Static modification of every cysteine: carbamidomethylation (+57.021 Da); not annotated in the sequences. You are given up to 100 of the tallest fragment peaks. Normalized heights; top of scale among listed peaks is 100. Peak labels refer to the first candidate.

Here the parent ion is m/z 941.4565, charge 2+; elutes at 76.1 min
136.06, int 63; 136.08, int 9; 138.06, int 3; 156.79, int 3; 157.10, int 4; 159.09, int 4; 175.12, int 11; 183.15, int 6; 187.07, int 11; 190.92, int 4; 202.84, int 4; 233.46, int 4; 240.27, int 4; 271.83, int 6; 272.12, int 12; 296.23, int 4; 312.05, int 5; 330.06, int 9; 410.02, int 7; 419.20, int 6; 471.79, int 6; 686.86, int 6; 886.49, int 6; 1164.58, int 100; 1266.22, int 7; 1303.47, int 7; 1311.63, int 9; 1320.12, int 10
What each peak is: {"b_2": 157.10, "y_1": 175.12, "int(GE)": 187.07, "b_3": 272.12, "y_10": 1164.58, "y_11": 1311.63}
Best match: GVDLGEFPIMTFAEAER, very likely
Modified residues: none; Molecular formula: C84H128N20O27S; Calculated monoisotopic mass: 1880.8978 Da; Mass error: +0.3 ppm; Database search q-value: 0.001; Neutral mass: 1880.898 Da; Residues the ladder does not order: G1-V2, L4-E6, P8-E16

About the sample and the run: Runs appear to be phosphoproteomic analyses (HAMMOC phosphopeptide enrichment) of Klebsiella pneumoniae and a magA-related sample. The protein sample was treated with trypsin for digestion.